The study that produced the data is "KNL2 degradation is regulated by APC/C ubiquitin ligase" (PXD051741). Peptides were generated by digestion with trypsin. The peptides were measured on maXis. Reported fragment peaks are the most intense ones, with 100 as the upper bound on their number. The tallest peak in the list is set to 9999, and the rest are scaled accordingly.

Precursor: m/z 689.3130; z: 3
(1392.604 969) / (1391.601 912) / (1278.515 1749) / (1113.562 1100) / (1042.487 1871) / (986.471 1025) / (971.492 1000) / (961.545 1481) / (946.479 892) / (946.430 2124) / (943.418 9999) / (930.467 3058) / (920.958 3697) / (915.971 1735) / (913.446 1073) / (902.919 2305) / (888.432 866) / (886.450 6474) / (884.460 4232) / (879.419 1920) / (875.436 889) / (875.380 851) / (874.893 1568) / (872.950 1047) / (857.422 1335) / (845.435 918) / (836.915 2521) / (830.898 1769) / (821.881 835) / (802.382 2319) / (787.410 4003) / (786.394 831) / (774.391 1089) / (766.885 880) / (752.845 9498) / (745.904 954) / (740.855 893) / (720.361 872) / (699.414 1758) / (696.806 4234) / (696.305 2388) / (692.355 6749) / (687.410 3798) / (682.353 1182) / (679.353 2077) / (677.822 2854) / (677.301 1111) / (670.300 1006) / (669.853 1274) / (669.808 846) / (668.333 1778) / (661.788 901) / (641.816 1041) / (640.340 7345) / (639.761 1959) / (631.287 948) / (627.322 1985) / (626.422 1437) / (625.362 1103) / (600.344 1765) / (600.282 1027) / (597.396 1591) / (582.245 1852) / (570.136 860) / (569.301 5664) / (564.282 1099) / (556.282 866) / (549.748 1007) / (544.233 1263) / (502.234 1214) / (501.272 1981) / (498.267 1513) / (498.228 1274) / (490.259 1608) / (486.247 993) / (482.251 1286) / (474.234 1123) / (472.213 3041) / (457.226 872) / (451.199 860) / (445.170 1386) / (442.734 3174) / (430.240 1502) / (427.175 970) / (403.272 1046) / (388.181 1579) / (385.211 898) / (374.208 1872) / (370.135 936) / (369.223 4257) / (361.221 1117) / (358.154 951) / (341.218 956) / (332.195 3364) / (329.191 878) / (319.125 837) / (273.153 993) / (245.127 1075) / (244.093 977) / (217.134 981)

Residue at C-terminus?
Arginine, symbol R.

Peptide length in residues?
Residues: 19.

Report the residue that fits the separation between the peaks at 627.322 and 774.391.
Gap of 147.069 observed, consistent with residue mass 147.068 for phenylalanine (F).

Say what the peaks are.
361.221: y3+
490.259: y4+
627.322: y5+
774.391: y6+
888.432: y7+
582.245: y9++
1278.515: y10+
639.761: y10++
1391.601: y11+
696.305: y11++
752.845: y12++
802.382: y13++
830.898: y14++
902.919: y16++
946.430: y17++
631.287: y17+++
319.125: b4+
821.881: y14-H2O++
244.093: b3-H2O+
445.170: b6-H2O+
544.233: b7-H2O+
457.226: int ILDD
1392.604: y11+ iso1

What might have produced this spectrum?
SSSGSGVILDDC(+57.02)NFHESVR
Probability: 0.99